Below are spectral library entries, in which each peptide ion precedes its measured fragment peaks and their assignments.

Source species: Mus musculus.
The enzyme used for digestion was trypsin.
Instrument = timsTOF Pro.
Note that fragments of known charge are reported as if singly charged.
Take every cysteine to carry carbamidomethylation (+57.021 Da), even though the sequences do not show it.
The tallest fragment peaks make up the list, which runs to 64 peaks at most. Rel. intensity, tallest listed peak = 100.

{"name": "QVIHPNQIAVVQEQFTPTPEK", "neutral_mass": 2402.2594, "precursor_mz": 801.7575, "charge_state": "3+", "m_z": [373.206, 409.213, 409.713, 419.691, 435.173, 437.243, 452.264, 473.251, 501.277, 536.818, 553.299, 562.308, 571.310, 573.254, 594.284, 623.358, 628.333, 643.324, 643.801, 648.337, 652.322, 654.604, 664.366, 672.350, 729.401, 742.364, 759.602, 771.979, 780.393, 793.920, 803.371, 817.429, 819.419, 826.364, 853.962, 912.497, 913.471, 915.948, 917.902, 930.521, 940.908, 947.486, 948.440, 972.518, 985.489, 998.462, 1001.556, 1003.551, 1024.006, 1024.966, 1032.026, 1076.526, 1101.628, 1102.616, 1199.698, 1204.589, 1205.574, 1303.662, 1304.648, 1744.963, 1836.851, 2199.241, 2376.312, 2389.112], "RelativeIntensity": [97, 23, 33, 17, 19, 23, 17, 30, 75, 27, 16, 18, 53, 36, 19, 21, 16, 16, 24, 22, 23, 19, 17, 46, 21, 17, 17, 17, 19, 16, 17, 100, 56, 24, 17, 72, 32, 18, 23, 40, 16, 56, 19, 18, 18, 27, 57, 26, 21, 29, 17, 77, 75, 24, 18, 85, 23, 17, 19, 22, 29, 46, 19, 27], "ann": ["y3", "b7^2", "", "", "", "", "", "", "b9^2", "", "y5-18", "", "y5", "", "y10-17^2", "", "", "y11-18^2", "", "", "y11^2", "", "b12^2", "y6", "", "", "", "", "", "y14^2", "", "b7", "y7", "", "", "b8-18", "b8-17", "", "", "b8", "", "y8", "", "", "", "", "b9", "", "", "", "y18^2", "y9", "", "", "b11", "y10", "", "y11", "", "", "", "", "", ""]}
Confidence: secure, 99%

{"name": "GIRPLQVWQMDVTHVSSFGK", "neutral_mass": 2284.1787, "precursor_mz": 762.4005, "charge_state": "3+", "m_z": [320.166, 327.209, 381.196, 383.241, 438.234, 472.199, 476.782, 525.266, 538.564, 542.285, 550.345, 554.373, 558.273, 575.743, 580.673, 582.259, 604.291, 624.342, 625.326, 626.419, 642.352, 642.832, 643.344, 665.410, 672.364, 698.873, 715.414, 723.298, 733.305, 736.486, 737.479, 741.320, 757.060, 764.474, 771.408, 817.945, 831.434, 833.411, 862.436, 884.504, 907.604, 908.600, 923.553, 950.554, 951.570, 961.500, 969.158, 1076.549, 1124.694, 1207.579, 1209.658, 1318.601, 1318.614, 1364.617, 1461.647, 1465.697, 1575.764, 1597.786, 1643.818, 1829.938, 1918.002, 2158.084, 2285.186, 2287.190], "RelativeIntensity": [7, 12, 9, 13, 12, 8, 12, 29, 7, 8, 8, 20, 7, 9, 9, 10, 12, 9, 14, 15, 8, 9, 9, 59, 8, 8, 9, 9, 10, 10, 18, 18, 7, 100, 42, 10, 13, 7, 21, 7, 12, 19, 11, 8, 17, 9, 7, 13, 8, 20, 9, 13, 26, 9, 17, 15, 15, 13, 20, 9, 10, 12, 96, 37], "ann": ["", "b3", "y7^2", "", "y4", "", "", "y5", "", "", "", "", "", "", "", "", "y11^2", "y6", "", "", "", "", "", "b6", "", "", "", "", "", "a7", "", "", "", "b7", "", "", "b14^2", "", "y8", "", "", "", "", "b8", "", "y9", "", "y10", "", "y11", "b10", "", "y12-17", "", "", "", "", "", "b14-18", "b16-18", "", "", "precursor", ""]}
Confidence: secure, 99%

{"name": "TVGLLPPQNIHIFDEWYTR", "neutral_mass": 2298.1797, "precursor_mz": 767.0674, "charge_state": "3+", "m_z": [258.142, 343.231, 353.215, 367.231, 371.226, 439.287, 456.315, 466.299, 484.309, 522.300, 550.296, 625.307, 687.356, 754.349, 800.441, 1016.442, 1129.533, 1266.590, 1621.779, 1718.832, 1798.874, 1815.882, 1928.969, 2099.076], "RelativeIntensity": [4, 3, 2, 2, 4, 1, 2, 3, 2, 2, 2, 2, 2, 4, 1, 4, 2, 2, 1, 8, 4, 100, 16, 17], "ann": ["b3", "a4", "b4-18", "", "b4", "", "a5", "b5-18", "b5", "", "internal-PPQNI", "y4", "internal-PPQNIH", "y5", "", "y7", "y8", "y9", "y12", "y13", "y14-17", "y14", "y15", "y17"]}
Confidence: secure, 99%